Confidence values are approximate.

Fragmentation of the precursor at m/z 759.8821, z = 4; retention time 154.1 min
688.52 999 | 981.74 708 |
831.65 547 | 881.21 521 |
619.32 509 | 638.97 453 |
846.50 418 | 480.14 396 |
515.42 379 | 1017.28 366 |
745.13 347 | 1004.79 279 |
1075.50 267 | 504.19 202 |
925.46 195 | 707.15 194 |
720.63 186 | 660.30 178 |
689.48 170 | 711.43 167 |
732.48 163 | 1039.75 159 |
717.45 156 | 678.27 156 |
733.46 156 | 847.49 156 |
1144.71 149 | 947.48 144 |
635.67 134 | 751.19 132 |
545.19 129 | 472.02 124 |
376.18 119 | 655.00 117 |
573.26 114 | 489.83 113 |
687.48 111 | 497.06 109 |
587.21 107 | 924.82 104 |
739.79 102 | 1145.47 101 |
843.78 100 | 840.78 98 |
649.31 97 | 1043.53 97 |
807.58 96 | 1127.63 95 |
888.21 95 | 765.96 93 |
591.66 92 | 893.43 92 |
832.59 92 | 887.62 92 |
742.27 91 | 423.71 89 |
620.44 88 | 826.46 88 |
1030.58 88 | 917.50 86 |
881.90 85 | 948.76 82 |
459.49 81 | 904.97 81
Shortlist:
#1 [+229.1629]-ASTLDEIADMVLDNMIASGQLDESIR | 99%
Elemental formula: C124[13C]4H215N32[15N]O47S2
Monoisotopic mass: 3035.4994 Da
Precursor error: -0.0 ppm
Matched intensity: 51%
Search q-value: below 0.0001
From protein: Sodium bicarbonate cotransporter 3 (SLC4A7, Q9Y6M7)
Protein positions: 180-205
Protein's organism: Homo sapiens
Precursor neutral mass: 3035.499 Da
Interpreted peaks:
688.52	b11²⁺
981.74	b16²⁺
831.65	y15²⁺
881.21	y16²⁺
619.32	y5
638.97	b10²⁺
846.50	b6
1017.28	b17²⁺
745.13	b12²⁺
1075.50	y10
504.19	y4
732.48	y6
1039.75	y19²⁺
717.45	b5 or y13²⁺
847.49	b6 iso1
1127.63	b9-H2O
620.44	y5 iso1
1030.58	b8
917.50	y8

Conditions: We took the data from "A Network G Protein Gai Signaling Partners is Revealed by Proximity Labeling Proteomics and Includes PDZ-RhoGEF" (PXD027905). Organism of origin: Homo sapiens. Peptides were generated by digestion with trypsin. Mass spectrometer: Orbitrap Fusion. Fragmentation method: CID. Low-resolution MS/MS; allow 0.5 m/z on fragment masses.